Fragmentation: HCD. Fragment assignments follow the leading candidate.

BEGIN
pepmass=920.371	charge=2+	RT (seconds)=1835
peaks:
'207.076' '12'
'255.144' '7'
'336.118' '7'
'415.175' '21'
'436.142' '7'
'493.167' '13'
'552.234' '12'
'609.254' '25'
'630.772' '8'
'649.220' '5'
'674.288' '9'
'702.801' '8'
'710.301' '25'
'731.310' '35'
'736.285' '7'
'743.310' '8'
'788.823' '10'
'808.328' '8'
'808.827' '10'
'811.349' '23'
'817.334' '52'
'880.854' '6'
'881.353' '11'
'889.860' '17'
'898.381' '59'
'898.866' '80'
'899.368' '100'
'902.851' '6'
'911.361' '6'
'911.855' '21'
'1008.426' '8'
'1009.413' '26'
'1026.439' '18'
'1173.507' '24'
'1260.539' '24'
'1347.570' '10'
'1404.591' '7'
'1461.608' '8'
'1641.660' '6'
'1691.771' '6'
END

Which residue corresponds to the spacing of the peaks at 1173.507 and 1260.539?
Taking the difference yields 87.032, in agreement with serine (S), residue mass 87.032.

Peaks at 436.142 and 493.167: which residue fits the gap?
The interval measures 57.025 and matches glycine (G), residue mass 57.021.

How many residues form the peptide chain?
It has 17 residues.

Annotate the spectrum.
207.076 b1
255.144 y2
415.175 y3
436.142 b4
493.167 b5
552.234 y4
609.254 y5
630.772 y11 2+
649.220 b7-H2O
674.288 y12 2+
702.801 y13 2+
710.301 y6
731.310 y14 2+
788.823 y15 2+
808.328 y16-H2O 2+
808.827 y16-NH3 2+
811.349 y7
817.334 y16 2+
898.381 y8
911.361 precursor-H2O 2+
911.855 precursor-NH3 2+
1008.426 y9-H2O
1009.413 y9-NH3
1026.439 y9
1173.507 y10
1260.539 y11
1347.570 y12
1404.591 y13
1461.608 y14

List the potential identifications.
(+43.01)-YGDGGSSFQSTTGHC(+57.02)VH
Conf.: high

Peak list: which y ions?
y2, y3, y4, y5, y6, y7, y8, y9, y10, y11, y12, y13, y14, y15 and y16.